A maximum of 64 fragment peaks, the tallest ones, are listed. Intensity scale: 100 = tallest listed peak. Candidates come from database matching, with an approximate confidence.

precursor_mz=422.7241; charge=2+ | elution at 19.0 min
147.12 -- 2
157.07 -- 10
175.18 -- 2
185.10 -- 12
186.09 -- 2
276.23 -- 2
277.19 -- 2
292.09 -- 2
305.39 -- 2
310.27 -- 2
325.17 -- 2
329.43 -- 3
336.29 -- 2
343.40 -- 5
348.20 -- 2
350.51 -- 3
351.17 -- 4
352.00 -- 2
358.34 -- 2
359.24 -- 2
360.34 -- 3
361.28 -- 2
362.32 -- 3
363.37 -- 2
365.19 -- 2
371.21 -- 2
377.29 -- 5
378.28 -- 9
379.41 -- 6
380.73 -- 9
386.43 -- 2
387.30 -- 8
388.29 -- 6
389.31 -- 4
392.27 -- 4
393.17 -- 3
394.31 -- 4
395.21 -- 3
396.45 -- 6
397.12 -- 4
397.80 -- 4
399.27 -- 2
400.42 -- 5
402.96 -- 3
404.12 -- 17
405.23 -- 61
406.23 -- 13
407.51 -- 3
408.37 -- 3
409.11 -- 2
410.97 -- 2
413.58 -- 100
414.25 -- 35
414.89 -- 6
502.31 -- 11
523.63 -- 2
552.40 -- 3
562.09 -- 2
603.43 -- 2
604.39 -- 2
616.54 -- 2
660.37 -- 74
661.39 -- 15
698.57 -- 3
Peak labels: {"y1": 147.12, "y2": 276.23, "y3": 405.23, "y4": 502.31, "y6": 660.37, "b2": 185.10, "y7-H2O 2+": 378.28, "b4-H2O": 325.17, "a2": 157.07, "y7 2+ or y3-H2O": 387.30, "precursor-H2O 2+": 413.58, "y3 isotope": 406.23, "y6 isotope": 661.39}
Putative peptide: ALGTPEEK, 99%
Mods: none; Elemental formula: C36H61N9O14; Precursor error: -0.2 ppm; Intensity explained: 61%; Cleavages seen: 5 of 7; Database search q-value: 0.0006; Protein's organism: Butyrivibrio fibrisolvens; Order not shown by the fragments: A1-L2, G3-T4

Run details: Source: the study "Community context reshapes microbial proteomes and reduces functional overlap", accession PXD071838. Seven gut bacterial species were grown in YCFA medium with wheat straw fiber or fructose as single cultures, pairwise cultures and four-member consortia to test how community partners reshape each species' proteome. Cell pellets and culture supernatants were profiled by GeLC-MS/MS or fractionated shotgun proteomics. Digestion protease: trypsin. The peptide ions were fragmented by CID. Low-resolution MS/MS; allow 0.5 m/z on fragment masses.